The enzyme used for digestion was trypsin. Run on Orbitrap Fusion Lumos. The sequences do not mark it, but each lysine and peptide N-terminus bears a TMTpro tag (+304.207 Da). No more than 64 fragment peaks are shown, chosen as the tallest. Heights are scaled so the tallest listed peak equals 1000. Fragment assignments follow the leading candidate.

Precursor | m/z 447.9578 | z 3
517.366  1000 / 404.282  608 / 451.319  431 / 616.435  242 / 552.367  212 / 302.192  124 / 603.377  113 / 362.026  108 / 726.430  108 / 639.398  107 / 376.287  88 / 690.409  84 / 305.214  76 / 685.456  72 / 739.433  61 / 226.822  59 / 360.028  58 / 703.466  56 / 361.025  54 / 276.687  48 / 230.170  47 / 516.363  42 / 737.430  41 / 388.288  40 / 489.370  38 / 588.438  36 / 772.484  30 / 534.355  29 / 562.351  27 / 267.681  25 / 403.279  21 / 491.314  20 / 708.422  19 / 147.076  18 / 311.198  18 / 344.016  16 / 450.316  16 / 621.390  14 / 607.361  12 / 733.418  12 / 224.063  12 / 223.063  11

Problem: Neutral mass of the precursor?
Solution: Applying (m/z − 1.00728) × 3 yields 1340.852 Da.

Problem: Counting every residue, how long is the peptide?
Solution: 7 residues in total.

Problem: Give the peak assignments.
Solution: 267.68: y2-18^2 | 276.69: y2^2 | 305.21: whole tag | 311.20: y3-18^2 | 376.29: a1 | 404.28: b1 | 451.32: y1 | 489.37: a2 | 517.37: b2 | 534.36: y2-18 | 552.37: y2 | 588.44: a3 | 616.44: b3 | 621.39: y3-18 | 639.40: y3 | 685.46: b4-18 | 703.47: b4 | 708.42: y4-18 | 726.43: y4 | 772.48: b5-18

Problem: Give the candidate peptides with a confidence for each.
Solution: VLVSSTK (confident, 99%)